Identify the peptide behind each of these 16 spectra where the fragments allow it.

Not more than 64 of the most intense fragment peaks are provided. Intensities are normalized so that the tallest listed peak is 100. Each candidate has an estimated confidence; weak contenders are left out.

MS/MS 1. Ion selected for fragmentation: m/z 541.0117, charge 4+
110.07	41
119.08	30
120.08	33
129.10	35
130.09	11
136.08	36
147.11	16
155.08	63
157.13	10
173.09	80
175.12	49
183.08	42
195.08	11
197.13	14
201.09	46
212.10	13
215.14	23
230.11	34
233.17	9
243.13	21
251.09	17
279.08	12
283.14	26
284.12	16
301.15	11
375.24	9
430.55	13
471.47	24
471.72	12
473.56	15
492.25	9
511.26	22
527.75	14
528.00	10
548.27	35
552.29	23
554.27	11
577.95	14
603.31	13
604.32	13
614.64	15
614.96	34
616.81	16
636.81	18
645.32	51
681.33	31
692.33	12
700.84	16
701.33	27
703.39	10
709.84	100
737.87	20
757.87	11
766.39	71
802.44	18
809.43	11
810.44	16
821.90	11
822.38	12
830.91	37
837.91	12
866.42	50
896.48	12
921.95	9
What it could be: {"EATQAEIEADRSYQH(+57.02)SLR": 0.40}
Fragment matches: 110.07 = Imm-H, 136.08 = Imm-Y, 173.09 = a2, 175.12 = y1, 183.08 = b2-18, 201.09 = b2, 212.10 = int TQ-18, 215.14 = int EI-28, 230.11 = int TQ, 243.13 = int EI, 283.14 = int ATQ-18, 284.12 = b3-18, 301.15 = int ATQ, 375.24 = y3, 430.55 = y10^3, 473.56 = y11^3, 511.26 = y12^3, 552.29 = y8^2, 554.27 = y13^3, 577.95 = y14^3, 636.81 = y10-17^2, 645.32 = y10^2, 700.84 = y11-18^2, 701.33 = y11-17^2, 709.84 = y11^2, 757.87 = y12-17^2, 766.39 = y12^2, 821.90 = y13-18^2, 830.91 = y13^2, 866.42 = y14^2, 921.95 = y15-17^2

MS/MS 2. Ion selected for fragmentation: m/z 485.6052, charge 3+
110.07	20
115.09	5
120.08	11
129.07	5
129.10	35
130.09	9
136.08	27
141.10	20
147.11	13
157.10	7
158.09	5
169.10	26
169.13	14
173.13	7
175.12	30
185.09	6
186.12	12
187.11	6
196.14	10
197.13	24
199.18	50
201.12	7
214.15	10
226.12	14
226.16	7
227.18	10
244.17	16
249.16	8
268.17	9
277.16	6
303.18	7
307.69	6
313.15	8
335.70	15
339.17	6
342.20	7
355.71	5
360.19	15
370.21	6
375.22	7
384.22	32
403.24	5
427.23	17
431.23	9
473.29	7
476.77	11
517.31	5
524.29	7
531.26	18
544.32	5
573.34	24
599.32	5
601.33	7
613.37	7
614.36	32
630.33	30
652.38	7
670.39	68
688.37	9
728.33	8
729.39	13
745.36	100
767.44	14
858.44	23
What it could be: {"APVYLGSPPSGK(+57.02)PK": 0.70}
Fragment matches: 129.10 = y1-18, 130.09 = y1-17, 136.08 = Imm-Y, 141.10 = a2, 147.11 = y1, 169.10 = b2, 226.16 = y2-18, 244.17 = y2, 268.17 = b3, 335.70 = y6^2, 339.17 = int GSPP, 360.19 = int PVY, 375.22 = y7-18^2, 384.22 = y7^2, 427.23 = int PSGK(+57.02), 431.23 = b4, 524.29 = int PPSGK(+57.02), 544.32 = b5, 573.34 = y5, 601.33 = b6, 652.38 = y6-18, 670.39 = y6, 688.37 = b7, 767.44 = y7

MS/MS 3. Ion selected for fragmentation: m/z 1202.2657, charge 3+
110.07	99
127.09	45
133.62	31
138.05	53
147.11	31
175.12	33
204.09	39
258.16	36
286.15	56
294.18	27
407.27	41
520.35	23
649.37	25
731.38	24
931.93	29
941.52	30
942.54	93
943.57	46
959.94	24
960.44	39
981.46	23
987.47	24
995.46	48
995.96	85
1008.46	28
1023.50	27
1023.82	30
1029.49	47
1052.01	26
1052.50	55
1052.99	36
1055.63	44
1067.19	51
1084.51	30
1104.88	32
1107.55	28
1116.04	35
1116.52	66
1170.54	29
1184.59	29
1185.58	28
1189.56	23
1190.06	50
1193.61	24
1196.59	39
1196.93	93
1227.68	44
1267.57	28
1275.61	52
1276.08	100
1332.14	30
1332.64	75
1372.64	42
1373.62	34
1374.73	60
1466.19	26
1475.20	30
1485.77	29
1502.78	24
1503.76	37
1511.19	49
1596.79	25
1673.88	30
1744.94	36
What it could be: {"VWQDAC(+57.02)S(+27.99)PLPKTQANHGALQFGDIPTSHLLFK": 0.25, "VWQDAC(+57.02)SPLPKT(+27.99)QANHGALQFGDIPTSHLLFK": 0.05}
Fragment matches under the best match: 110.07 = Imm-H, 147.11 = y1, 258.16 = a2, 286.15 = b2, 294.18 = y2, 407.27 = y3, 520.35 = y4, 649.37 = int PTSHLL, 942.54 = y8, 959.94 = b17^2, 960.44 = b17^2 M+1, 995.46 = b18^2, 995.96 = b18^2 M+1, 1052.01 = b19^2, 1055.63 = y9, 1116.04 = b20^2, 1189.56 = b21^2, 1190.06 = b21^2 M+1, 1196.59 = precursor-17^3, 1196.93 = precursor-17^3 M+1, 1227.68 = y11, 1275.61 = b23^2, 1332.14 = b24^2, 1332.64 = b24^2 M+1, 1374.73 = y12, 1466.19 = b27-17^2, 1485.77 = y13-17, 1502.78 = y13

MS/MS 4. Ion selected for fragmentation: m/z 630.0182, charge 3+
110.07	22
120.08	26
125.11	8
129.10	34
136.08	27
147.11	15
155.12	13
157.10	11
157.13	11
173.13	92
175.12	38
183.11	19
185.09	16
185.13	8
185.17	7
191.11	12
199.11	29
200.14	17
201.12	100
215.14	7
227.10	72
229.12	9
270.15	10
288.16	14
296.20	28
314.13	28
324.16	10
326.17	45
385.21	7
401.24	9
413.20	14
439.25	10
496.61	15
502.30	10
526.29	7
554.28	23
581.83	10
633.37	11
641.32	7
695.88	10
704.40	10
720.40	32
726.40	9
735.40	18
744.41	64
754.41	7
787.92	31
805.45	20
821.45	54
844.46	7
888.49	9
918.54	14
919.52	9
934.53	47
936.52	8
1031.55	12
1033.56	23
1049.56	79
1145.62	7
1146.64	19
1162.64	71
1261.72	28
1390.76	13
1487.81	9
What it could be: unknown

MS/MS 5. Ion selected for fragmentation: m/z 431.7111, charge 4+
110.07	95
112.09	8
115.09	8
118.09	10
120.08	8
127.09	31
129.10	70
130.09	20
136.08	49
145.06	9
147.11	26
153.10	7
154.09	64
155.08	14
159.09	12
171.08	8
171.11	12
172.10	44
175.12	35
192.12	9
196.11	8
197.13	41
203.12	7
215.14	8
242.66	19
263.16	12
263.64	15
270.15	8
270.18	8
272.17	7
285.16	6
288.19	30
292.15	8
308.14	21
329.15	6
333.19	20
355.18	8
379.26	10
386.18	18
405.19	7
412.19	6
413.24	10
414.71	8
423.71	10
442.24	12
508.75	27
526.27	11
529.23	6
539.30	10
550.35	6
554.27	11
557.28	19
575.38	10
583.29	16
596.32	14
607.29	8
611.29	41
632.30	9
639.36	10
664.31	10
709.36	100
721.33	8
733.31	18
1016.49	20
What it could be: {"GDRGPAGPP(+15.99)GHP(+15.99)GPP(+15.99)GPR": 0.70}
Fragment matches: 110.07 = Imm-H, 112.09 = Imm-R-17, 145.06 = a2, 175.12 = y1, 270.15 = y5^2, 272.17 = y2, 308.14 = int P(+15.99)GH, 329.15 = b3, 355.18 = y7^2, 386.18 = b4, 405.19 = int PP(+15.99)GH, 423.71 = y8^2, 442.24 = y4, 508.75 = y10^2, 526.27 = a6, 539.30 = y5, 554.27 = b6, 557.28 = y11^2, 583.29 = a7, 596.32 = y6, 611.29 = b7, 709.36 = y7, 1016.49 = y10

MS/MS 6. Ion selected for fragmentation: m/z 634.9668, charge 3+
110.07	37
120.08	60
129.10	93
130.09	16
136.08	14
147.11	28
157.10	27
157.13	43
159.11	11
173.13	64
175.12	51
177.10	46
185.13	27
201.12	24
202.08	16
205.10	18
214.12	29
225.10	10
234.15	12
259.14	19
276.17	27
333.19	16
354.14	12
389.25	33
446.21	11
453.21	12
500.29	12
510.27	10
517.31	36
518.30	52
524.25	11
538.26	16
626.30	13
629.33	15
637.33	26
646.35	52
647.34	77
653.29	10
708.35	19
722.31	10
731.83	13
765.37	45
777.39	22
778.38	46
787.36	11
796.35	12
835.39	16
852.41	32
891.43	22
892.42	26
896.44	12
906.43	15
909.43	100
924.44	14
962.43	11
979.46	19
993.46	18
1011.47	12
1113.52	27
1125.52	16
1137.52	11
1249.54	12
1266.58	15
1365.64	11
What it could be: {"LAESHVESASNMEQ(+0.98)LTR": 0.75, "LAESHVESASN(+0.98)MEQLTR": 0.15}
Species: Homo sapiens
Fragment matches under the best match: 110.07 = Imm-H, 157.13 = a2, 175.12 = y1, 185.13 = b2, 202.08 = int SN, 225.10 = int SH, 259.14 = y2-17, 276.17 = y2, 354.14 = int ESH, 389.25 = y3, 453.21 = int ESHV, 500.29 = y4-18, 510.27 = a5, 518.30 = y4, 538.26 = b5, 629.33 = y5-18, 637.33 = b6, 647.34 = y5, 778.38 = y6, 835.39 = b8-18, 892.42 = y7, 906.43 = b9-18, 924.44 = b9, 962.43 = y8-17, 979.46 = y8, 993.46 = b10-18, 1011.47 = b10, 1125.52 = b11, 1137.52 = y10, 1249.54 = y11-17, 1266.58 = y11, 1365.64 = y12

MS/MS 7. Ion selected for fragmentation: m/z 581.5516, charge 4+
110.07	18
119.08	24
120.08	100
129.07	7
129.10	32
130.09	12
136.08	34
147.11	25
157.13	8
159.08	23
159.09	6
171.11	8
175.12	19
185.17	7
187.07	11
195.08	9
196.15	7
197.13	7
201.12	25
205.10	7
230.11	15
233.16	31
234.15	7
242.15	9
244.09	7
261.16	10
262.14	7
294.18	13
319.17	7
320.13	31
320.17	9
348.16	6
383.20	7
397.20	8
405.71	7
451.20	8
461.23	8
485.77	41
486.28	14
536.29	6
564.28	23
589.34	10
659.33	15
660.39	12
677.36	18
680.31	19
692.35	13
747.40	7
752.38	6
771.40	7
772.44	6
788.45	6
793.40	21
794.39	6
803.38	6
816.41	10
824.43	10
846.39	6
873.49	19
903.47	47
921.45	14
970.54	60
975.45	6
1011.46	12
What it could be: {"TQANHGALQFGDIPTS(+27.99)HLLFK": 0.35}
Fragment matches: 110.07 = Imm-H, 120.08 = Imm-F, 129.10 = y1-18, 130.09 = y1-17, 147.11 = y1, 230.11 = b2, 242.15 = int GAL, 294.18 = y2, 320.13 = int FGD, 397.20 = b8^2, 451.20 = int QANH, 461.23 = b9^2, 485.77 = y8^2, 564.28 = int PTS(+27.99)HL, 677.36 = int PTS(+27.99)HLL, 680.31 = b7, 772.44 = y6, 793.40 = b8, 873.49 = y7, 921.45 = b9, 970.54 = y8

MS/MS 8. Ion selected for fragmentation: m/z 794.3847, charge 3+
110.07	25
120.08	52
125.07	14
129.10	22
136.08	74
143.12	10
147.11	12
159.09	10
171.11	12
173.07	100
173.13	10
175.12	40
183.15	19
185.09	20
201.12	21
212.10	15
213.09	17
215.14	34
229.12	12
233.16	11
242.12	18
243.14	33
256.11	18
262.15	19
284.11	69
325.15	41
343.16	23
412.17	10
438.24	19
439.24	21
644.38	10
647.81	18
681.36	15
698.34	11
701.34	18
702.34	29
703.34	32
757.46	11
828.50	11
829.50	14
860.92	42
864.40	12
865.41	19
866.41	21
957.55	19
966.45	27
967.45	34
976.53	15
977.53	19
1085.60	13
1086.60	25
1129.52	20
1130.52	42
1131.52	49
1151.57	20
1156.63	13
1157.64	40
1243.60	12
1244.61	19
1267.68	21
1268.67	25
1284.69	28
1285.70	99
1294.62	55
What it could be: {"LEMSSLPDLTPTFNKLC(+57.02)GN(+0.98)SR": 0.40, "LEMSSLPDLTPTFN(+0.98)KLC(+57.02)GNSR": 0.35}
Fragment matches under the best match: 120.08 = Imm-F, 175.12 = y1, 215.14 = a2, 243.14 = b2, 262.15 = y2, 647.81 = y11^2, 698.34 = y12^2, 860.92 = y15^2, 1294.62 = y11

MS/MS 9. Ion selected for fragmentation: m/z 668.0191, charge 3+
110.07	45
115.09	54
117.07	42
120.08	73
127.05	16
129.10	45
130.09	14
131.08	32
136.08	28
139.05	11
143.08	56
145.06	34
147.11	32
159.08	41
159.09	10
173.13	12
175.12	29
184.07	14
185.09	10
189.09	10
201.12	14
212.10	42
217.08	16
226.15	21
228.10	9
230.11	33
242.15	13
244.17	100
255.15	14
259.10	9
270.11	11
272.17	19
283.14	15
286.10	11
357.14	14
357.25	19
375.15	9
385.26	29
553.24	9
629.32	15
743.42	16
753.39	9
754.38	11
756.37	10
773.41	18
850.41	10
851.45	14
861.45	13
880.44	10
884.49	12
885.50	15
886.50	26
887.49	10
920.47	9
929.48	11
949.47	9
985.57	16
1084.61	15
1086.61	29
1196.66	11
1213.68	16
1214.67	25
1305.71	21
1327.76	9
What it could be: not identified

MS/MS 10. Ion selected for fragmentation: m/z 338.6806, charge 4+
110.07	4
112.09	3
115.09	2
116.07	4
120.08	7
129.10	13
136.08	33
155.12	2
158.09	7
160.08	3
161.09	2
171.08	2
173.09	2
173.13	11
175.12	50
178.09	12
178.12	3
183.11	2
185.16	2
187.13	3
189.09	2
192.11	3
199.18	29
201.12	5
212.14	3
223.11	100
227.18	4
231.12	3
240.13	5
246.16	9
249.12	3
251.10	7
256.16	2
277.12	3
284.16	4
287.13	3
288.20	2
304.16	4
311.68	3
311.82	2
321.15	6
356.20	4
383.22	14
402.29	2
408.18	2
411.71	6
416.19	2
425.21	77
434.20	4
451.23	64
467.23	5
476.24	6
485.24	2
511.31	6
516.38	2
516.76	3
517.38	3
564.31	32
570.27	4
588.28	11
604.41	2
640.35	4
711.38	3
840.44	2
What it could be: no peptide assigned

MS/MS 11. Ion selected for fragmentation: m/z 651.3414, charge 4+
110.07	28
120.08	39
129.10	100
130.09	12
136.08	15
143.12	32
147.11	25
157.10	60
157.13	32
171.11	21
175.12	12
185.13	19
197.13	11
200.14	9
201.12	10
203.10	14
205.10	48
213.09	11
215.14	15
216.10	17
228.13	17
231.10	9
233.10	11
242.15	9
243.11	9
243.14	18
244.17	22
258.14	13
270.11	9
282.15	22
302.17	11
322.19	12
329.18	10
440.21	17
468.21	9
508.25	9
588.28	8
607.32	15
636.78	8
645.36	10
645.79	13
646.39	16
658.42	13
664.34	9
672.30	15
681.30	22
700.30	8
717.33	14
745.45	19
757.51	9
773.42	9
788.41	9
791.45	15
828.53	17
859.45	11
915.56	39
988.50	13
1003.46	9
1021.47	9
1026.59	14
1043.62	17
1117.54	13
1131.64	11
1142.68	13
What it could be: {"ALHEGVGSGSGS(-18.01)PDGAVVQGLVEKLEK": 0.30, "ALHEGVGSGS(-18.01)GSPDGAVVQGLVEKLEK": 0.30, "ALHEGVGS(-18.01)GSGSPDGAVVQGLVEKLEK": 0.30}
Species: Homo sapiens
Fragment matches under the best match: 110.07 = Imm-H, 129.10 = y1-18, 130.09 = y1-17, 147.11 = y1, 157.13 = a2, 185.13 = b2, 228.13 = int GAV, 258.14 = y2-18, 270.11 = int PDG, 322.19 = b3, 440.21 = int PDGAV, 508.25 = b5, 607.32 = b6, 636.78 = b15-18^2, 645.79 = b15^2, 664.34 = b7, 672.30 = b16-18^2, 681.30 = b16^2, 745.45 = y6, 791.45 = y15^2, 915.56 = y8, 1003.46 = b12-18, 1021.47 = b12, 1026.59 = y9-17, 1043.62 = y9, 1142.68 = y10

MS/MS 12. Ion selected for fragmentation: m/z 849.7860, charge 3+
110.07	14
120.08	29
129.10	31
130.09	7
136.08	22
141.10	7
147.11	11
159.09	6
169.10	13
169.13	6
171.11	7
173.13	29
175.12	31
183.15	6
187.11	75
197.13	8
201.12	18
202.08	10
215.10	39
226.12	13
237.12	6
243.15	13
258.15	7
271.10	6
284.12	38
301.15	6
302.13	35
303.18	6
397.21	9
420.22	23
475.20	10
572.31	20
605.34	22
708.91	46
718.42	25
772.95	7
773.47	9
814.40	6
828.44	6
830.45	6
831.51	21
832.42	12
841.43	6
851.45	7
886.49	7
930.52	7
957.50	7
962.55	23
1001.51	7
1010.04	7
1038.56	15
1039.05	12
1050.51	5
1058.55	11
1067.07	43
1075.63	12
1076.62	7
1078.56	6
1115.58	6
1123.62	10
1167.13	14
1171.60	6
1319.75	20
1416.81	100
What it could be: {"DVSLGGC(+57.02)SLNKPPFLMLLK(+57.02)GSTR": 0.75}
Fragment matches: 120.08 = Imm-F, 171.11 = int LG, 173.13 = int SL-28, 175.12 = y1, 187.11 = a2, 201.12 = int SL, 215.10 = b2, 243.15 = int NK, 258.15 = int SLG, 284.12 = b3-18, 302.13 = b3, 303.18 = y5^2, 397.21 = b4-18, 420.22 = y4, 475.20 = int C(+57.02)SLN, 605.34 = y5, 708.91 = y12^2, 718.42 = y6, 772.95 = y13^2, 831.51 = y7, 962.55 = y8, 1010.04 = y17^2, 1038.56 = y18^2, 1058.55 = y19-17^2, 1067.07 = y19^2, 1075.63 = y9, 1123.62 = y20^2, 1167.13 = y21^2, 1319.75 = y11, 1416.81 = y12

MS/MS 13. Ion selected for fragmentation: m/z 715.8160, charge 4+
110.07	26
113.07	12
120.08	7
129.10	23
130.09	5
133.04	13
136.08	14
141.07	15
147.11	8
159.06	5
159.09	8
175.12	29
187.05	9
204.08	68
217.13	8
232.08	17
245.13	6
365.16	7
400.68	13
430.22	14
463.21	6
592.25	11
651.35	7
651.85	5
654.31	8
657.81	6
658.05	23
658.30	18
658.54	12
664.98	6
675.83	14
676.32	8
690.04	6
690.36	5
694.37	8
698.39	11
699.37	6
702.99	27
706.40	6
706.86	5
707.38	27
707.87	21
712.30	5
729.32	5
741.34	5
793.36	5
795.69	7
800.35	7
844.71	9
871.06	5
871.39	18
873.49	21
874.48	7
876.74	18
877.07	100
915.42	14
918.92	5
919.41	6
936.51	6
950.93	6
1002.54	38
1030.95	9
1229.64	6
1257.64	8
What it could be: {"C(+57.02)APFYNN(+0.98)RPWRPAEGQDAHEC(+57.02)QR": 0.40, "C(+57.02)APFYN(+0.98)NRPWRPAEGQDAHEC(+57.02)QR": 0.35, "C(+57.02)APFYNNRPWRPAEGQ(+0.98)DAHEC(+57.02)QR": 0.15}
Species: Homo sapiens
Fragment matches under the best match: 110.07 = Imm-H, 120.08 = Imm-F, 133.04 = a1, 136.08 = Imm-Y, 159.09 = Imm-W, 175.12 = y1, 204.08 = a2, 217.13 = int PF-28, 232.08 = b2, 245.13 = int PF, 365.16 = y5^2, 400.68 = y6^2, 463.21 = y3, 592.25 = y4, 658.05 = y21^4, 658.30 = y21^4 M+1, 664.98 = y16^3, 729.32 = y5, 741.34 = y18^3, 793.36 = int PFYNN(+0.98)R, 795.69 = y19^3, 800.35 = y6, 844.71 = y20^3, 877.07 = y21^3, 918.92 = y15^2, 1030.95 = b17^2

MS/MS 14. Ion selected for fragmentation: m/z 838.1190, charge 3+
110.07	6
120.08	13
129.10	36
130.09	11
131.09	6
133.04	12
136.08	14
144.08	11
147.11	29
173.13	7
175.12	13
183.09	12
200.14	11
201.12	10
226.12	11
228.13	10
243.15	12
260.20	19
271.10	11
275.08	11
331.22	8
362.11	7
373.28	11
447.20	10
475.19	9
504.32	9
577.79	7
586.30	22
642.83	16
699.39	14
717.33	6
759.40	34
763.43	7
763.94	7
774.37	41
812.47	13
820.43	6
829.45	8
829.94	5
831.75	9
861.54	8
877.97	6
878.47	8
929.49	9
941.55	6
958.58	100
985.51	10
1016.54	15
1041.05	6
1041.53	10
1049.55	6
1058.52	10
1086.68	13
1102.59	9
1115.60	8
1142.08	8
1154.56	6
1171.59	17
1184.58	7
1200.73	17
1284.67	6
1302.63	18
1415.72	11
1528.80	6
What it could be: {"LNGGKVQLN(+0.98)LMDLVSGIPATQSQK": 0.55, "LN(+0.98)GGKVQLNLMDLVSGIPATQSQK": 0.15, "LNGGKVQ(+0.98)LNLMDLVSGIPATQSQK": 0.15}
Species: Homo sapiens
Fragment matches under the best match: 129.10 = y1-18, 130.09 = y1-17, 147.11 = y1, 200.14 = a2, 228.13 = b2, 642.83 = b12^2, 759.40 = y7, 929.49 = y9, 1016.54 = y10, 1115.60 = y11, 1284.67 = b12

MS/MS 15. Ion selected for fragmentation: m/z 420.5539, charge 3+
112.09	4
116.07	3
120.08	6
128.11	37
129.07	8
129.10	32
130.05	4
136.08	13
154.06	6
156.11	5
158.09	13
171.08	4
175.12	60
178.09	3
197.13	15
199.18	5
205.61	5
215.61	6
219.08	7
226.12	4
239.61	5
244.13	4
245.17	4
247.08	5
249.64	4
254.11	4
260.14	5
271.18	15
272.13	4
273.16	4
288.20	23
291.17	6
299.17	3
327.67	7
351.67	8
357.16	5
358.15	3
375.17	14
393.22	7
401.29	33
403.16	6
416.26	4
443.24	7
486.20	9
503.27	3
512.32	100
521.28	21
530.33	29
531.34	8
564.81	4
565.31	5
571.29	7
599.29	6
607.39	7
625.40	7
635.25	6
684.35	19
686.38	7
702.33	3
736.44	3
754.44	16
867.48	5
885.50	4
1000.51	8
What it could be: {"MKDMELE(-18.01)LLR": 0.80}
Fragment matches: 112.09 = Imm-R-17, 158.09 = y1-17, 175.12 = y1, 219.08 = int DM-28, 244.13 = int KD, 247.08 = int DM, 260.14 = b2, 271.18 = y2-17, 288.20 = y2, 357.16 = b3-18, 358.15 = b3-17, 375.17 = b3, 401.29 = y3, 443.24 = y7^2, 512.32 = y4, 564.81 = y9^2, 565.31 = y9^2 M+1, 607.39 = y5-18, 625.40 = y5, 635.25 = b5, 736.44 = y6-18, 754.44 = y6, 867.48 = y7-18, 885.50 = y7, 1000.51 = y8

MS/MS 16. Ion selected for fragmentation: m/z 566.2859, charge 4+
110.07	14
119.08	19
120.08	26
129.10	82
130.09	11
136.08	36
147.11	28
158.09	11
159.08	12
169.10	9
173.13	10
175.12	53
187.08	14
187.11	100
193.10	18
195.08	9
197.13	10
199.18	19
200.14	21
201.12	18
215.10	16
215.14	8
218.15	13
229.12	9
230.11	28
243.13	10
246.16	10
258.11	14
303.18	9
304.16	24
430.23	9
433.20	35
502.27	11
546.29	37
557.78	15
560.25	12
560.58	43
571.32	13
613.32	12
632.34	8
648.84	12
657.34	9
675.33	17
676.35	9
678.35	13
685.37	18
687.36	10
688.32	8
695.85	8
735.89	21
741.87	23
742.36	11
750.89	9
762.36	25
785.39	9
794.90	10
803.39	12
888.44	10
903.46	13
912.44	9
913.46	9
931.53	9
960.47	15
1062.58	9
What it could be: {"AKTQ(+0.98)INSQLRPMMSELEER": 0.60, "AKTQIN(+0.98)SQLRPMMSELEER": 0.30}
Species: Homo sapiens
Fragment matches under the best match: 158.09 = y1-17, 175.12 = y1, 200.14 = b2, 304.16 = y2, 430.23 = b4, 433.20 = y3, 546.29 = y4, 571.32 = b10^2, 675.33 = y5, 685.37 = b12^2, 695.85 = y11^2, 741.87 = b13-18^2, 750.89 = b13^2, 762.36 = y6, 785.39 = b14-18^2, 803.39 = y13^2

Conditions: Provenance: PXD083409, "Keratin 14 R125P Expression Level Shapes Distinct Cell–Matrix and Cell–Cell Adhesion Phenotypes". The sample analysed here came from Homo sapiens. Experimental condition: material: integrin adhesion complexes from keratinocytes; time: 72 h culture; extract: DTBP-crosslinked integrin adhesion complex isolation, in-gel trypsin digestion. Peptides were produced with trypsin as the protease. Instrument for these spectra: Q Exactive HF.